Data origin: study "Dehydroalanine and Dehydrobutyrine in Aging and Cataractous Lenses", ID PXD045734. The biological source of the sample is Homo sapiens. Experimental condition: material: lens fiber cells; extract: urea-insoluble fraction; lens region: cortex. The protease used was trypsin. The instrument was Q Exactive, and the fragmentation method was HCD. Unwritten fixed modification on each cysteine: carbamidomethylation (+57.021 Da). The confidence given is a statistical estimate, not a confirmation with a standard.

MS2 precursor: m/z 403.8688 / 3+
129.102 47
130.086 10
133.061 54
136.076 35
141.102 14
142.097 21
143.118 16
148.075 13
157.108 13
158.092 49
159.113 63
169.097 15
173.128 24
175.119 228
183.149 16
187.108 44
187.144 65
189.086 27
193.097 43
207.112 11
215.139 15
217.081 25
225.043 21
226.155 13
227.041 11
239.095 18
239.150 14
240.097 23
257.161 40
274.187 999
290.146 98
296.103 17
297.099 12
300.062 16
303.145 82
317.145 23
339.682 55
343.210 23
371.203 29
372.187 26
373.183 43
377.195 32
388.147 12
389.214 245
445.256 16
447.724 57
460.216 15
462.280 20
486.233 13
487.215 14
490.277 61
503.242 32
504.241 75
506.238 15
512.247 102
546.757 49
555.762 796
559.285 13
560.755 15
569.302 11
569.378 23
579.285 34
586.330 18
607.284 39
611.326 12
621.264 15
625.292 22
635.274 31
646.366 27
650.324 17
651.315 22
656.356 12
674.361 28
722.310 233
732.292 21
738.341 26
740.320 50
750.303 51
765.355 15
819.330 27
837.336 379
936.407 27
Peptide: SVRFSEAEQ[+0.9840]R (moderate)
Peak assignments: 157.108 = y1-H2O, 158.092 = y1-NH3, 159.113 = a2, 169.097 = b2-H2O, 175.119 = y1, 187.108 = b2, 317.145 = y5++, 343.210 = b3, 462.280 = a4, 486.233 = y4-H2O, 487.215 = y4-NH3, 490.277 = b4, 503.242 = y8-H2O++, 504.241 = y4, 512.247 = y8++